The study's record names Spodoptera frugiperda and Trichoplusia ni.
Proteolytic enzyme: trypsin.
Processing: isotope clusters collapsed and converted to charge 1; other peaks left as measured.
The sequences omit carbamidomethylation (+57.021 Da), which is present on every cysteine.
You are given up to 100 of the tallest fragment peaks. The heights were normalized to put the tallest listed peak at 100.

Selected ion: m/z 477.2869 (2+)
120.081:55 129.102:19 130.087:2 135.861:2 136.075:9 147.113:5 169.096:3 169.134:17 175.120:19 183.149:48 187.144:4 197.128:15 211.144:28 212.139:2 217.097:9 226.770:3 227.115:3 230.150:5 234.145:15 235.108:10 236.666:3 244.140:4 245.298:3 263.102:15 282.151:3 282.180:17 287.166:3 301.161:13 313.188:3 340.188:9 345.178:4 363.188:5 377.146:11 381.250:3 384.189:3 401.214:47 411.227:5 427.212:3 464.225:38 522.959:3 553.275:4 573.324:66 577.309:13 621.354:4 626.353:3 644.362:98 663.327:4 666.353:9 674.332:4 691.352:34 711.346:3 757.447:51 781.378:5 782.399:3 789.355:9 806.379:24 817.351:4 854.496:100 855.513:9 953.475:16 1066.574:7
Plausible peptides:
#1 VPIAPIESK, 0.99
Molecular formula: C44H76N10O13 | Error: -0.1 ppm | Bond coverage: 7 of 8 | Source protein: U5 small nuclear ribonucleoprotein 200 kDa helicase (LOC113499178, A0A7E5W540) | Protein positions: 212-220 | Species: Trichoplusia ni | Measured neutral mass: 952.559 Da | Order taken from the database: P5-I6
Fragment matches: 147.11 = y1, 234.15 = y2, 363.19 = y3, 573.32 = y5, 287.17 = y5 2+, 644.36 = y6, 757.45 = y7, 854.50 = y8, 197.13 = b2, 381.25 = b4, 129.10 = y1-H2O, 130.09 = y1-NH3, 345.18 = y3-H2O, 626.35 = y6-H2O, 169.13 = a2, 169.10 = int. AP, 183.15 = int. PI-CO, 211.14 = int. PI, 282.18 = int. PIA, 340.19 = int. PIE, 411.23 = int. APIE